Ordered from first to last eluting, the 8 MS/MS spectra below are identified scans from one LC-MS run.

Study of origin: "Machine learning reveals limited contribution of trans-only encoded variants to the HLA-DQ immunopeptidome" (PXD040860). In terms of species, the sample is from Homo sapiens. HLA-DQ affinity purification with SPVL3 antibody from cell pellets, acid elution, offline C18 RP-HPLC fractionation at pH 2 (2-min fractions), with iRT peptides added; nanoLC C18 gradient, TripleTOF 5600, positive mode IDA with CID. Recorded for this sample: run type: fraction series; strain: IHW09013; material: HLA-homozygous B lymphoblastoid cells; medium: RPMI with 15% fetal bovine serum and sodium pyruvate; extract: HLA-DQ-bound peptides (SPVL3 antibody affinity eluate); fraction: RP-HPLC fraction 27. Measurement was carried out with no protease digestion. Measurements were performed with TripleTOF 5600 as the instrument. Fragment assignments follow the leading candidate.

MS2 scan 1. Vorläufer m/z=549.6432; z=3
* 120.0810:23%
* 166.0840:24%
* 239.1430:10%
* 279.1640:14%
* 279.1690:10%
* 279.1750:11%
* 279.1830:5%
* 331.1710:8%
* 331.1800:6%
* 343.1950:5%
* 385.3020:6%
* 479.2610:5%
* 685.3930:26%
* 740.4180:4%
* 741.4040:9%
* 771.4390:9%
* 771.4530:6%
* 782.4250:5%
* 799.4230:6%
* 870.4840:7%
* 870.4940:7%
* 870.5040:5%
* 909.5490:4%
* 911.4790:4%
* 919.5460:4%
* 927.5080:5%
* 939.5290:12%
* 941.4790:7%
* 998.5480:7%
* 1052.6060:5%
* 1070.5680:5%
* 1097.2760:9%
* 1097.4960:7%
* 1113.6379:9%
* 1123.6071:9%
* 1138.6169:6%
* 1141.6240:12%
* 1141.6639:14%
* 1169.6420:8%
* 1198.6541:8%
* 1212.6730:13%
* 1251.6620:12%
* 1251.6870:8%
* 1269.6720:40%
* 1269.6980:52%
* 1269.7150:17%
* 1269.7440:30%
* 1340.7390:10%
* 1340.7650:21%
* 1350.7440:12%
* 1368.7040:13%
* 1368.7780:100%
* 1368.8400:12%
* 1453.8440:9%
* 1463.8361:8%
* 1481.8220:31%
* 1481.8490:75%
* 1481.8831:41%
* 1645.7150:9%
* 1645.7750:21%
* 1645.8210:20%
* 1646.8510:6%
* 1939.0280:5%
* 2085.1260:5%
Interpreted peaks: 166.08: y1 +F; 279.17: y2 +L; 799.42: b7; 870.48: b8 +A; 479.26: b9++ +S; 1070.57: b10 +I; 1141.62: b11 +A; 1212.67: b12 +A; 1269.70: b13 +G; 1368.78: b14 +V; 1481.85: b15 +L; 741.40: b15++; 782.43: b7-NH3; 939.53: b9-H2O; 1052.61: b10-H2O; 1123.61: b11-H2O; 1251.69: b13-H2O; 1350.74: b14-H2O; 1463.84: b15-H2O; 771.45: a7; 1113.64: a11; 1340.77: a14; 1453.84: a15; 343.20: internal ASIA; 120.08: F immonium
First choice: GEKRNTIASIAAGVLF [0.99]

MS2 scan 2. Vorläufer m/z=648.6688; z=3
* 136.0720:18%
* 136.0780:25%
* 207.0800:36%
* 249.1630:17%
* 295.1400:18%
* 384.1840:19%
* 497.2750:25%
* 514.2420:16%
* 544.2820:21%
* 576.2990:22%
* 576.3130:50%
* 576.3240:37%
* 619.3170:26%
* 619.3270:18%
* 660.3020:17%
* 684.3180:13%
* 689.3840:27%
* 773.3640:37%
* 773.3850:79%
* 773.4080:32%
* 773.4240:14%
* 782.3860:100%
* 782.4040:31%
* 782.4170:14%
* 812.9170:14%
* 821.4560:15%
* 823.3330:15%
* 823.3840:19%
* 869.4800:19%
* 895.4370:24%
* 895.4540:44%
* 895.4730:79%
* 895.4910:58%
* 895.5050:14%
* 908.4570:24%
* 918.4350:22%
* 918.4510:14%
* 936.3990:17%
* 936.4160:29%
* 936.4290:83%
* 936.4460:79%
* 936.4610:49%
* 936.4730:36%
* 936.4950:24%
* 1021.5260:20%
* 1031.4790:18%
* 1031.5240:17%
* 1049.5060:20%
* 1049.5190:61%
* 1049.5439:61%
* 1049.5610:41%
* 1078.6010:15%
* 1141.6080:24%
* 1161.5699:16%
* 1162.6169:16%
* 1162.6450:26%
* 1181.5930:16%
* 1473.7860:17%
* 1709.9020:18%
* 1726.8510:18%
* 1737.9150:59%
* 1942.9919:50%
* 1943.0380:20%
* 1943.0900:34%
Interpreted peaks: 207.08: y2 +MG; 619.33: y6; 782.39: y7 +Y; 895.47: y8 +L; 497.28: b5; 773.39: b7 +FE; 936.45: b8 +Y; 1049.52: b9 +I; 1162.62: b10 +L; 812.92: b14++; 1737.92: b15 +I; 869.48: b15++; 918.44: b8-H2O; 1031.52: b9-H2O; 908.46: a8; 1021.53: a9; 384.18: internal PSQA; 660.30: internal PSQAFE; 136.08: Y immonium
First choice: LPSQAFEYILYNKGIMG [0.99]

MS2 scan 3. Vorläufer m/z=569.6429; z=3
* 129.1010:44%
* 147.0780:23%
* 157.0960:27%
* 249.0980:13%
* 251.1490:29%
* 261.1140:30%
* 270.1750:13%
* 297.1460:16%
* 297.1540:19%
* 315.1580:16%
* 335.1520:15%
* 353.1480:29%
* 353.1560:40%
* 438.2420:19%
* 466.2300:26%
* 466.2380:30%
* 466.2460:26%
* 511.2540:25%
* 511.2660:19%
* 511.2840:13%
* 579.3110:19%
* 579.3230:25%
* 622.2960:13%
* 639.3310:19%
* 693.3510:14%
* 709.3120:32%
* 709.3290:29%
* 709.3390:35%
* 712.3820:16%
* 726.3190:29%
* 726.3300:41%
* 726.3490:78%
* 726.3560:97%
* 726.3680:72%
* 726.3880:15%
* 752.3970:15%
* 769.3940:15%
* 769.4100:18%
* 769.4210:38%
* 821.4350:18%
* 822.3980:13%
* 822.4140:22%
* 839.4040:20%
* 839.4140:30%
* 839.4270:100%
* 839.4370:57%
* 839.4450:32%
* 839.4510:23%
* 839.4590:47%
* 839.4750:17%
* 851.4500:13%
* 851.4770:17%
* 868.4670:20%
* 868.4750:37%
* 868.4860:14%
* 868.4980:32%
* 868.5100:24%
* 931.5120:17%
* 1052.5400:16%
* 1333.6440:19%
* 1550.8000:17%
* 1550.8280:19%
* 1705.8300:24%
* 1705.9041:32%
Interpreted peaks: 147.08: y1 +Q; 261.11: y2 +N; 511.27: y4 +HL; 639.33: y5 +Q; 726.36: y6 +S; 839.44: y7 +L; 1052.54: y9 +NV; 1550.83: y14; 157.10: b2 +GV; 270.18: b3 +L; 769.42: b8; 868.49: b9 +V; 622.30: y5-NH3; 709.33: y6-NH3; 821.44: y7-H2O; 822.41: y7-NH3; 752.40: b8-NH3; 851.45: b9-NH3; 129.10: a2; 335.15: internal SQH-H2O; 353.16: internal SQH; 466.24: internal LSQH
First choice: GVLNSLANVLSQHLNQ [0.99]

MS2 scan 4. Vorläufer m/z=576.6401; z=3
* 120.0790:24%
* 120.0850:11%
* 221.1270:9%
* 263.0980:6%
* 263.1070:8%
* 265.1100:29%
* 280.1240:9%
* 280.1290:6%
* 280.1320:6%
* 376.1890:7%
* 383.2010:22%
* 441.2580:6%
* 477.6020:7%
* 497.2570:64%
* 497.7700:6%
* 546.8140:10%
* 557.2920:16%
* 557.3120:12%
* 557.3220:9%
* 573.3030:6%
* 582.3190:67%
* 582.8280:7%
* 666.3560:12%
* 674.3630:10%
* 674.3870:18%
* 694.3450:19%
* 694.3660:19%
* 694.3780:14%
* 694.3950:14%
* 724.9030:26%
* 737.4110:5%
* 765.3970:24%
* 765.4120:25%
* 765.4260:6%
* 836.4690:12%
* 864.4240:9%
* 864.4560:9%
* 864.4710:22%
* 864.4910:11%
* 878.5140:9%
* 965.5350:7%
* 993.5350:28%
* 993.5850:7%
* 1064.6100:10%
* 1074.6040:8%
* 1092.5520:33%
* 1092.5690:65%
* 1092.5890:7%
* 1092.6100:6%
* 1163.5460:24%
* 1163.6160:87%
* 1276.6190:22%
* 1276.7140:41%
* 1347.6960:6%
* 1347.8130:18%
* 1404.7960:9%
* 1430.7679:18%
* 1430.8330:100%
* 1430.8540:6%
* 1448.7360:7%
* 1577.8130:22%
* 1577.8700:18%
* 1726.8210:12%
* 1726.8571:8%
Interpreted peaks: 280.13: y2 +FN; 864.46: y8; 557.31: b5; 694.37: b6 +H; 765.40: b7 +A; 383.20: b7++; 864.47: b8 +V; 993.54: b9 +E; 497.26: b9++; 1092.59: b10 +V; 546.81: b10++; 1163.62: b11 +A; 582.32: b11++; 1276.71: b12 +L; 1347.70: b13 +A; 674.36: b13++; 1448.74: b14 +T; 724.90: b14++; 263.11: y2-NH3; 1074.60: b10-H2O; 573.30: b11-H2O++; 1430.77: b14-H2O; 1577.87: b15-H2O; 737.41: a7; 836.47: a8; 120.08: F immonium; 582.83: b11++ isotope
First choice: DSRVVHAVEVALATFN [0.99]

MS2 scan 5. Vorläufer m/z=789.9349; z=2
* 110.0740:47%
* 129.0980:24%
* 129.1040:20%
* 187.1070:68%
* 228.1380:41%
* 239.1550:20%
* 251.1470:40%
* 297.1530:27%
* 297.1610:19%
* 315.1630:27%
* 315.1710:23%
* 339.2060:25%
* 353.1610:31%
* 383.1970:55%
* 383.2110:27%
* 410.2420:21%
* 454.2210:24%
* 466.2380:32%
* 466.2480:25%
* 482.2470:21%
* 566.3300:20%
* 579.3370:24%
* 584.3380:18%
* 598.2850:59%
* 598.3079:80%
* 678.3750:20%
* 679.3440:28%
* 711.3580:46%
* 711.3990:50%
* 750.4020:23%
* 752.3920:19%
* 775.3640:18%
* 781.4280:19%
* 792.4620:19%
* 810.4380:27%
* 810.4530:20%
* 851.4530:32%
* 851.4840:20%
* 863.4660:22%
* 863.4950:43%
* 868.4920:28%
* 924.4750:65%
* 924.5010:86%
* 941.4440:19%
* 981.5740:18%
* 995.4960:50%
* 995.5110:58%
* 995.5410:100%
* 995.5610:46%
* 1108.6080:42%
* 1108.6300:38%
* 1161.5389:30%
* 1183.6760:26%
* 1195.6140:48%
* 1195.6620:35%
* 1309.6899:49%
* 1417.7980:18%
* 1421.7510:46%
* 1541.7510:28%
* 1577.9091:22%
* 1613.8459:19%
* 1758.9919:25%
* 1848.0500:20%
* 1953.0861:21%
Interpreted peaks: 383.20: y3 +HLN; 598.29: y5 +SQ; 711.36: y6 +L; 810.45: y7 +V; 924.50: y8 +N; 995.54: y9 +A; 1108.61: y10 +L; 1195.66: y11 +S; 598.31: y11++; 1309.69: y12 +N; 584.34: b6; 868.49: b9 +ANV; 981.57: b10 +L; 228.14: y2-H2O; 792.46: y7-H2O; 454.22: b5-NH3; 566.33: b6-H2O; 752.39: b8-NH3; 851.45: b9-NH3; 129.10: a2; 781.43: p-NH3++; 297.15: internal LNS-H2O; 315.16: internal LNS; 353.16: internal SQH; 466.24: internal LSQH; 110.07: H immonium
First choice: GVLNSLANVLSQHLN [0.99]

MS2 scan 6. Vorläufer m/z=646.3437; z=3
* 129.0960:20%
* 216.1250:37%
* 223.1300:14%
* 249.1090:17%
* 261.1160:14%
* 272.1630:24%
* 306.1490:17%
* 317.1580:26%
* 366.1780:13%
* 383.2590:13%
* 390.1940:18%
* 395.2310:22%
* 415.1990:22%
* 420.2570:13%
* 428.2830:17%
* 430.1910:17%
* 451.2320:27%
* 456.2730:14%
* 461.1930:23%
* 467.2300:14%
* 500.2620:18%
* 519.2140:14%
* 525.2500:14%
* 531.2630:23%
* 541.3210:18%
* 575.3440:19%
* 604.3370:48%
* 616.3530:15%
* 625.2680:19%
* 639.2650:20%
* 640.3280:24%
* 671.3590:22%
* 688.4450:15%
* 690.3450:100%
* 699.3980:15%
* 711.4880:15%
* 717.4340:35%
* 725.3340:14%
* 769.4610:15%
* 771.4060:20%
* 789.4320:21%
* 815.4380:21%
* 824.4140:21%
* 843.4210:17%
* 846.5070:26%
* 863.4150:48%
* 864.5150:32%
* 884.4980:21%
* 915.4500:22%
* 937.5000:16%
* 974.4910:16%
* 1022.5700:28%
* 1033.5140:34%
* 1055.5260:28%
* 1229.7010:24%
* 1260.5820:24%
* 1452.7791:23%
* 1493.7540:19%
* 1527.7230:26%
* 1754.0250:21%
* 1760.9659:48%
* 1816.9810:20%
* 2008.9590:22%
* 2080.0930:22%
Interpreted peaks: 604.34: y5; 717.43: y6 +L; 864.52: y7 +F; 1022.57: y9 +SA; 430.19: b4; 690.35: b6 +FL; 915.45: b8 +PQ; 824.41: b14++; 1760.97: b15 +L; 272.16: y3-H2O; 699.40: y6-H2O; 846.51: y7-H2O; 1229.70: y11-H2O; 1055.53: b10-H2O; 815.44: b14-H2O++; 640.33: p-H2O+++; 306.15: internal SAF; 531.26: internal PQSAF
First choice: GDKEFLPQSAFLKWLGT [0.99]

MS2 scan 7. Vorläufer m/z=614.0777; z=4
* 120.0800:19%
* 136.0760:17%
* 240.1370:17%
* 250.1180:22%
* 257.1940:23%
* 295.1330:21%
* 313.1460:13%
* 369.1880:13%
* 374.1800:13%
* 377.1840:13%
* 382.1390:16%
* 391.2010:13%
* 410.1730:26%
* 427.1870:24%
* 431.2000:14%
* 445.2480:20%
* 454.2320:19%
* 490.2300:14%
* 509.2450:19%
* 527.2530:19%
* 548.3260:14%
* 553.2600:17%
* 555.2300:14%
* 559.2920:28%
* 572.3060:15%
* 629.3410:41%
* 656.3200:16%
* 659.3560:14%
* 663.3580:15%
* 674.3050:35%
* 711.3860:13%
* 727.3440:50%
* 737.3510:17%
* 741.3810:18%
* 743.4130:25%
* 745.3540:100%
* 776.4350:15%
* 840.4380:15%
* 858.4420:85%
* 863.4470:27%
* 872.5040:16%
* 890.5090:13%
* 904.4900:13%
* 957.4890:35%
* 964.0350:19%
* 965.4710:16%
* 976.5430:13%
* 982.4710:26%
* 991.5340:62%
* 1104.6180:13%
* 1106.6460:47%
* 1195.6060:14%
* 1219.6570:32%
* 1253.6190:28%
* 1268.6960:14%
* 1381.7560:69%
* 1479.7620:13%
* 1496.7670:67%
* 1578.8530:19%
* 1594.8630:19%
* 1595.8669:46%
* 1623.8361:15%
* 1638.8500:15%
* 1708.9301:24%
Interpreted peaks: 559.29: y4; 872.50: y7 +KGK; 1106.65: y9 +SF; 1219.66: y10 +I; 1496.77: y12 +NY; 1595.87: y13 +V; 1708.93: y14 +L; 890.51: y15++ +A; 964.04: y16++ +F; 527.25: b5; 674.31: b6 +F; 745.35: b7 +A; 858.44: b8 +L; 957.49: b9 +V; 1479.76: y12-NH3; 1578.85: y13-NH3; 410.17: b4-H2O; 509.25: b5-H2O; 656.32: b6-H2O; 727.34: b7-H2O; 840.44: b8-H2O; 377.18: internal VNY; 391.20: internal NYI; 120.08: F immonium; 136.08: Y immonium
First choice: DPNTVFALVNYISFKGKWEKP [0.90]

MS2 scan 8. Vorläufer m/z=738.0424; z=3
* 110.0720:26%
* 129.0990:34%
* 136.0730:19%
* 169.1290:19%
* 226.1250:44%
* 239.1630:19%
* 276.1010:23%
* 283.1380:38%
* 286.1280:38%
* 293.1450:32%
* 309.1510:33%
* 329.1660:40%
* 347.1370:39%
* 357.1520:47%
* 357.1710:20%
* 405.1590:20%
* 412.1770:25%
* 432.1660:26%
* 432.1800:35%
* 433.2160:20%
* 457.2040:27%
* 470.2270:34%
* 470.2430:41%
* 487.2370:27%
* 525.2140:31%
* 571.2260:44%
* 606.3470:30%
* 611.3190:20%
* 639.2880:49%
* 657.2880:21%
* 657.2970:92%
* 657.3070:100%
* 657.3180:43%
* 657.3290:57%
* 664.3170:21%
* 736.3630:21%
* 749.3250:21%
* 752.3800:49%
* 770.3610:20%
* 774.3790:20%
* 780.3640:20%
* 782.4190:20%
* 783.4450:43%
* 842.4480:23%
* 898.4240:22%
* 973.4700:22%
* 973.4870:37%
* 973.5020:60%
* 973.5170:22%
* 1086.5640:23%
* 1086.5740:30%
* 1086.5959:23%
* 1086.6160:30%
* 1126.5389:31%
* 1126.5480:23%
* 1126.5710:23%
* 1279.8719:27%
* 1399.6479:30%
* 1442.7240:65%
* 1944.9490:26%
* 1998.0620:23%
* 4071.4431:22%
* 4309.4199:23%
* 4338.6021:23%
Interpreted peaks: 432.18: y4; 657.31: y6 +PQ; 770.36: y7 +L; 898.42: y9 +GA; 1126.54: y11 +PM; 774.38: b7; 973.49: b9 +QA; 1086.56: b10 +L; 1442.72: b14; 357.15: y3-H2O; 286.13: b3-H2O
First choice: MATPLLM(ox)QALPMGALPQGPMQ [0.85]; or something else [0.15]